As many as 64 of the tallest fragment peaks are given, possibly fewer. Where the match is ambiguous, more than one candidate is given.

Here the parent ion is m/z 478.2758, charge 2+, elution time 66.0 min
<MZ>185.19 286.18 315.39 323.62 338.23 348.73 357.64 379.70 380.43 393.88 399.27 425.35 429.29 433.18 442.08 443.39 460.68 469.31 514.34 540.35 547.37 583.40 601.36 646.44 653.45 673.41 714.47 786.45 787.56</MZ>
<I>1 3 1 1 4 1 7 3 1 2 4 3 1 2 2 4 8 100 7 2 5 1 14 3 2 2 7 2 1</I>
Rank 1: QILSDLTR[Label:13C(6)15N(4)]
Match confidence: almost certain, 99%
Next best: n/a
Monoisotopic mass: 954.5374 Da
Mass error: -0.3 ppm
Backbone bonds with an ion: 6 of 7
Species: Staphylococcus aureus
Observed mass: 954.537 Da
Fragment assignments:
185.19	y1
286.18	y2
338.23	b3-NH3
399.27	y3
425.35	b4-NH3
469.31	precursor-H2O(2+)
514.34	y4
540.35	b5-NH3
601.36	y5
714.47	y6

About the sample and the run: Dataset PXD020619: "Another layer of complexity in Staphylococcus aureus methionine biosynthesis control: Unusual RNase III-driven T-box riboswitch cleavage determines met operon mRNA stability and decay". The sample originates from Staphylococcus aureus subsp. aureus str. Newman. The proteins underwent trypsin digestion. The data were collected using CID fragmentation. Fragment tolerance: 0.5 m/z.